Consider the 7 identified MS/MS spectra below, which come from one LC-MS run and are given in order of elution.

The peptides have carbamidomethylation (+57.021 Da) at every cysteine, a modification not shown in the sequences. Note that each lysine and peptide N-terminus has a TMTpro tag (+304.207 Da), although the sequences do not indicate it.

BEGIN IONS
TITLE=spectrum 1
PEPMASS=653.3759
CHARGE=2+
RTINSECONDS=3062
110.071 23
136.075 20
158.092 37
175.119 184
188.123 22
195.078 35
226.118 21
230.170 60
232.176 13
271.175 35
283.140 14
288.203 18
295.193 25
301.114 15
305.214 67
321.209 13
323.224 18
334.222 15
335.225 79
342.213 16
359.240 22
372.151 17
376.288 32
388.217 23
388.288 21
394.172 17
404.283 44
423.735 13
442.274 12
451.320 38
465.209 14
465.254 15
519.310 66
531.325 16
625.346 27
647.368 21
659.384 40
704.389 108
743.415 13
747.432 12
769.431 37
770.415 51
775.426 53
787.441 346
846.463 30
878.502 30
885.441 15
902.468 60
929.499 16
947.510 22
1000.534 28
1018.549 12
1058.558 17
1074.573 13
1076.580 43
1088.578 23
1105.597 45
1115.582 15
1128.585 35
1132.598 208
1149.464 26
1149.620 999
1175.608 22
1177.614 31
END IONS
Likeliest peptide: VDQGAATALR
Estimated confidence: very strong, 99%
Error: -0.0 ppm
Matched intensity: 41%
Source protein: Golgin subfamily A member 5 (Golga5, Q9QYE6)
Peak identities: 158.09 -> y1-NH3 | 175.12 -> y1 | 271.18 -> y2-NH3 | 288.20 -> y2 | 301.11 -> DQG internal | 305.21 -> cleaved tag | 342.21 -> y3-NH3 | 359.24 -> y3 | 372.15 -> DQGA internal | 376.29 -> a1 | 404.28 -> b1 | 442.27 -> y4-H2O | 519.31 -> b2 | 531.33 -> y5 | 647.37 -> b3 | 659.38 -> y7 | 704.39 -> b4 | 747.43 -> a5 | 769.43 -> y8-H2O | 770.42 -> y8-NH3 | 775.43 -> b5 | 787.44 -> y8 | 846.46 -> b6 | 885.44 -> y9-NH3 | 902.47 -> y9 | 929.50 -> b7-H2O | 947.51 -> b7 | 1000.53 -> b8-H2O | 1018.55 -> b8

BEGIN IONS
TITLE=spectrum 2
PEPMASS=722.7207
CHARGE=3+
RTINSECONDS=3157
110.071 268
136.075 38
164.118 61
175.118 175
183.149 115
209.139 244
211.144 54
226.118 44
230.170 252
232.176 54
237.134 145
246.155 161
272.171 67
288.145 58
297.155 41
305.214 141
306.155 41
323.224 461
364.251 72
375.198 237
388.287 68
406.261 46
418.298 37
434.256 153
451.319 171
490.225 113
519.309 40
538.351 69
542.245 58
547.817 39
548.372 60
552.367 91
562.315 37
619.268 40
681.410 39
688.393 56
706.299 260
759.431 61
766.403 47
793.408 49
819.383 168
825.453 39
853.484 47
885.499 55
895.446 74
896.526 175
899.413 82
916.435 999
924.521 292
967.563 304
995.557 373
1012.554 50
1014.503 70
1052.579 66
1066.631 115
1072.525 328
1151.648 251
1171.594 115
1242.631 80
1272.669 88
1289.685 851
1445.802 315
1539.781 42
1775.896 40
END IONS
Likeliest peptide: HVSPAGAAVGVPLSEDEAR
Estimated confidence: very strong, 99%
Error: +0.1 ppm
Matched intensity: 53%
Source protein: Bifunctional purine biosynthesis protein ATIC (Atic, Q9CWJ9)
Peak identities: 110.07 -> immonium H | 175.12 -> y1 | 183.15 -> PL-CO internal | 211.14 -> PL internal | 226.12 -> PAG internal | 246.16 -> y2 | 297.16 -> PAGA internal | 305.21 -> cleaved tag | 375.20 -> y3 | 490.23 -> y4 | 542.25 -> PLSED internal | 547.82 -> b9(2+) | 619.27 -> y5 | 706.30 -> y6 | 819.38 -> y7 | 853.48 -> b6 | 896.53 -> a7 | 899.41 -> y8-NH3 | 916.44 -> y8 | 924.52 -> b7 | 967.56 -> a8 | 995.56 -> b8 | 1072.53 -> y10 | 1151.65 -> b10 | 1171.59 -> y11 | 1242.63 -> y12

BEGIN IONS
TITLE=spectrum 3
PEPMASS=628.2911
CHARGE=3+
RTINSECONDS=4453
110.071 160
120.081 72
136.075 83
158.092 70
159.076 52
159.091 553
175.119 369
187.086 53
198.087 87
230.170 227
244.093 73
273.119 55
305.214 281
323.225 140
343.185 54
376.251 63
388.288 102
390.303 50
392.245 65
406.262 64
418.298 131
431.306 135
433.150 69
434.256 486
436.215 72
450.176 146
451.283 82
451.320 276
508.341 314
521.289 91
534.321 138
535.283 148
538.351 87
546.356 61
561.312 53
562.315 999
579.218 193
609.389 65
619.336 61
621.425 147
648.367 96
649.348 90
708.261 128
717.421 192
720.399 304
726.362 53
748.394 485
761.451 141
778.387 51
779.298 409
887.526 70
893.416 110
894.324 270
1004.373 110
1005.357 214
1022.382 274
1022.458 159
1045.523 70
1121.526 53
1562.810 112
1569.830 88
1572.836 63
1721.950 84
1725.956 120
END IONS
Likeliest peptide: EQWIQDAEECDR
Estimated confidence: very strong, 99%
Error: +1.4 ppm
Matched intensity: 56%
Source protein: Pre-mRNA-processing factor 6 (Prpf6, Q91YR7)
Peak identities: 158.09 -> y1-NH3 | 159.09 -> immonium W | 175.12 -> y1 | 244.09 -> QD internal | 273.12 -> y2-NH3 | 305.21 -> cleaved tag | 406.26 -> a1 | 433.15 -> y3-NH3 | 434.26 -> b1 | 450.18 -> y3 | 534.32 -> a2 | 562.32 -> b2 | 579.22 -> y4 | 708.26 -> y5 | 720.40 -> a3 | 748.39 -> b3 | 779.30 -> y6 | 894.32 -> y7 | 1004.37 -> y8-H2O | 1005.36 -> y8-NH3 | 1022.38 -> y8

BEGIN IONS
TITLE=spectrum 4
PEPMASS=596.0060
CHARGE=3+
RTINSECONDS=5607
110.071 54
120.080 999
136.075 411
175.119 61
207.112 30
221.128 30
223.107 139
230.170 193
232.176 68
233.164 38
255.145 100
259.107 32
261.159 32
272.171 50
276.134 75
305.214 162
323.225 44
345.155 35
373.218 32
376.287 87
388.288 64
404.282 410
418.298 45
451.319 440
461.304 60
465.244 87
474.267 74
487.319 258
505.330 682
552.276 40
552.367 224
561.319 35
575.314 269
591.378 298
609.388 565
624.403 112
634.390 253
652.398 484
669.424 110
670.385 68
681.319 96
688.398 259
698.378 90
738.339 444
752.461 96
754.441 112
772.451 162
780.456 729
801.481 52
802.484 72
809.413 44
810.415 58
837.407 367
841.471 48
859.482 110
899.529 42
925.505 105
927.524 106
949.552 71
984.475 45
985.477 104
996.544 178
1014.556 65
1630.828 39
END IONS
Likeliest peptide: VTFQFSYGTK
Estimated confidence: very strong, 99%
Error: +0.2 ppm
Matched intensity: 66%
Source protein: Sorting and assembly machinery component 50 homolog (Samm50, Q8BGH2)
Peak identities: 120.08 -> immonium F | 136.08 -> immonium Y | 276.13 -> FQ internal | 305.21 -> cleaved tag | 376.29 -> a1 | 404.28 -> b1 | 451.32 -> y1 | 487.32 -> b2-H2O | 505.33 -> b2 | 552.37 -> y2 | 591.38 -> y3-H2O | 609.39 -> y3 | 624.40 -> a3 | 634.39 -> b3-H2O | 652.40 -> b3 | 752.46 -> a4 | 754.44 -> y4-H2O | 772.45 -> y4 | 780.46 -> b4 | 841.47 -> y5-H2O | 859.48 -> y5 | 899.53 -> a5 | 927.52 -> b5 | 996.54 -> b6-H2O | 1014.56 -> b6

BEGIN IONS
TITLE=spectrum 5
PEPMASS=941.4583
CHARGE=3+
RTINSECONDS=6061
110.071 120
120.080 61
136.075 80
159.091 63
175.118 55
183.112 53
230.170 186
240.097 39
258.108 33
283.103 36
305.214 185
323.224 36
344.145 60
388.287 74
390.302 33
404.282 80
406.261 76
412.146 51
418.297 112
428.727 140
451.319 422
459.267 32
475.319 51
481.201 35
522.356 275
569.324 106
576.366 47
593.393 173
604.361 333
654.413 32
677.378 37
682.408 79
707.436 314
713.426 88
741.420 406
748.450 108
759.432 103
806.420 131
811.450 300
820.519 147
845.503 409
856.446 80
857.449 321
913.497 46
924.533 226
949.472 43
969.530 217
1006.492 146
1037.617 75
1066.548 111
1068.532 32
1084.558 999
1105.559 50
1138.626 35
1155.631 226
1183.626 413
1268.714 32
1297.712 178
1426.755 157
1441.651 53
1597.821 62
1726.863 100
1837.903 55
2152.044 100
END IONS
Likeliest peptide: VTGDEWGDNYYLVGPYTEQGVR
Estimated confidence: strong, 90%
Error: +0.4 ppm
Matched intensity: 11%
Source protein: Glycogen [starch] synthase, muscle (Gys1, Q9Z1E4)
Peak identities: 136.08 -> immonium Y | 159.09 -> immonium W | 175.12 -> y1 | 305.21 -> cleaved tag | 404.28 -> b1 | 459.27 -> y4 | 677.38 -> b4 | 806.42 -> b5 | 949.47 -> y8 | 1006.49 -> y9 | 1105.56 -> y10 | 1441.65 -> b10

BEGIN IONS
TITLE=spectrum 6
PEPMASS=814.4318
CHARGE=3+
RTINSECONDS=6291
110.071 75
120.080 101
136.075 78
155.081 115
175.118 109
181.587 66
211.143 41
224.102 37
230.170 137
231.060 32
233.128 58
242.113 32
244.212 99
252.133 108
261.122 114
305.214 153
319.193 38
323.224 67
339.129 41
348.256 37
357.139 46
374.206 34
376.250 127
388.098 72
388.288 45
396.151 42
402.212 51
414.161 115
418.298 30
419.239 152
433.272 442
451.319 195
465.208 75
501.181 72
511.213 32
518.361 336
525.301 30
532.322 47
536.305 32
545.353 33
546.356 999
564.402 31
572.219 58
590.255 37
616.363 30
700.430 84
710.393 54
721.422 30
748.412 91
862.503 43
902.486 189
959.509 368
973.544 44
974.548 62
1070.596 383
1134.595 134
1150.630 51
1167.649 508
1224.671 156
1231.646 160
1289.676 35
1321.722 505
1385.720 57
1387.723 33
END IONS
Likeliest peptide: AGLPGSDGPPGPPGTSLM[Oxidation]LPFR
Estimated confidence: very strong, 99%
Error: -0.4 ppm
Matched intensity: 74%
Source protein: Collagen alpha-2(XI) chain (Col11a2, Q64739)
Peak identities: 120.08 -> immonium F | 155.08 -> PG internal | 175.12 -> y1 | 211.14 -> LP internal | 224.10 -> PGS-H2O internal | 242.11 -> PGS internal | 252.13 -> GPP internal | 305.21 -> cleaved tag | 348.26 -> a1 | 357.14 -> PGSD internal | 376.25 -> b1 | 402.21 -> y3-NH3 | 414.16 -> PGSDG internal | 419.24 -> y3 | 433.27 -> b2 | 511.21 -> PGSDGP internal | 518.36 -> a3 | 532.32 -> y4 | 546.36 -> b3 | 700.43 -> b5 | 902.49 -> b7 | 959.51 -> b8 | 973.54 -> y9-CH4SO | 1070.60 -> y10-CH4SO | 1134.60 -> y10 | 1167.65 -> y11-CH4SO | 1224.67 -> y12-CH4SO | 1231.65 -> y11 | 1289.68 -> b12-H2O | 1321.72 -> y13-CH4SO | 1385.72 -> y13

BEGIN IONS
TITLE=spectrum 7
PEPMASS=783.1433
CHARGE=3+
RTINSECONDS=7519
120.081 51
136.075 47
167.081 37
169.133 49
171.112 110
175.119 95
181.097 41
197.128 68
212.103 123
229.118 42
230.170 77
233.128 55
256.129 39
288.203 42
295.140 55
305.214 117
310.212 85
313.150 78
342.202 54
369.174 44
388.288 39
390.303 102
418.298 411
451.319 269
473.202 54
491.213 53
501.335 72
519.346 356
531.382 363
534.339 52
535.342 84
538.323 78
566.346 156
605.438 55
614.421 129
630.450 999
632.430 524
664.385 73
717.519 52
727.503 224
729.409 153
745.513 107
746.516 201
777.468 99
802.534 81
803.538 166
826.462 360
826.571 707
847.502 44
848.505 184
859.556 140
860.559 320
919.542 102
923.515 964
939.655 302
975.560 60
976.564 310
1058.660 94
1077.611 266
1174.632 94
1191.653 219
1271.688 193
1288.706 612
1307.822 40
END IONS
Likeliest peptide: LIVPVLLDASVPPYDK
Estimated confidence: very strong, 99%
Error: +0.9 ppm
Matched intensity: 51%
Source protein: Syntaxin-binding protein 2 (Stxbp2, Q64324)
Peak identities: 136.08 -> immonium Y | 169.13 -> VP-CO internal | 197.13 -> VP internal | 229.12 -> LD internal | 305.21 -> cleaved tag | 310.21 -> IVP internal | 342.20 -> LLD internal | 390.30 -> a1 | 418.30 -> b1 | 451.32 -> y1 | 473.20 -> PPYD internal | 531.38 -> b2 | 538.32 -> PVLLD internal | 566.35 -> y2 | 630.45 -> b3 | 727.50 -> b4 | 729.41 -> y3 | 777.47 -> p-NH3(3+) | 826.46 -> y4 | 826.57 -> b5 | 923.52 -> y5 | 939.66 -> b6 | 1307.82 -> b10-H2O
Further peaks fit a co-eluting peptide: LTLLGGPTPNTGAALEFVLR (3+), giving 175.12 -> y1 | 288.20 -> y2 | 519.35 -> b2 | 534.34 -> y4 | 632.43 -> b3 | 745.51 -> b4 | 802.53 -> b5 | 847.50 -> y7 | 859.56 -> b6 | 975.56 -> y9

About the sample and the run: The sample under study is from Mus musculus. Conditions of this sample: material: chondrocytes; extract: total protein (unenriched); fraction: 09. The enzyme used for digestion was trypsin. Acquired on Orbitrap Fusion Lumos.